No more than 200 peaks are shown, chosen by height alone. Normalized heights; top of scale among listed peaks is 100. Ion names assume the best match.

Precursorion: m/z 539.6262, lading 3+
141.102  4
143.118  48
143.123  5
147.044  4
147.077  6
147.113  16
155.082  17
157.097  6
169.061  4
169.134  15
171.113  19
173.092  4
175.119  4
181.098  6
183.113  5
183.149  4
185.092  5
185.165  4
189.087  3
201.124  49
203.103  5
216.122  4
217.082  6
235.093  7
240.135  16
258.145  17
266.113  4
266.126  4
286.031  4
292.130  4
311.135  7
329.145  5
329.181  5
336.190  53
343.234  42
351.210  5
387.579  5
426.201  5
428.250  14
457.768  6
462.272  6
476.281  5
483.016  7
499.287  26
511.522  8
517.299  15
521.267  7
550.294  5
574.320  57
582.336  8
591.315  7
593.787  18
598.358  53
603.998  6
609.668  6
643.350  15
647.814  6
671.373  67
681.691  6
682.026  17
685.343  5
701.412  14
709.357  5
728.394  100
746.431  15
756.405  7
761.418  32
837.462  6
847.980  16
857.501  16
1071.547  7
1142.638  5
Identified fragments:
- 147.113: y1 +K
- 343.234: y3 +PV
- 517.299: y5 +SS
- 574.320: y6 +G
- 671.373: y7 +P
- 336.190: y7++
- 728.394: y8 +G
- 171.113: b2 +GL
- 428.250: b4 +EK
- 499.287: b5 +A
- 598.358: b6 +V
- 761.418: b7 +Y
- 143.118: a2
- 155.082: internal GP
- 157.097: internal SP-CO
- 185.092: internal SP
- 240.135: internal EK-H2O
- 258.145: internal EK
- 292.130: internal YQ
- 329.145: internal PGSS
- 329.181: internal EKA
- 426.201: internal PGSSP
- 462.272: internal KAVY
Top candidate: GLEKAVYQGPGSSPVK
Match probability: 99%
Alternative assignments: none
Modifications: none
Molecular formula: C72H117N19O23
Precursor mass error: -0.1 ppm
Intensity explained: 62%
Cleavages seen: 11 of 15
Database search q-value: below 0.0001
From protein: Catechol O-methyltransferase (Comt, O88587)
Organism: Mus musculus
Precursor neutral mass: 1615.857 Da

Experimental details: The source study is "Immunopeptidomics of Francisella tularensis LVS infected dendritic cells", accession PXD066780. Keep in mind that nobody digested this sample with a protease before measuring it. Which instrument? Q Exactive.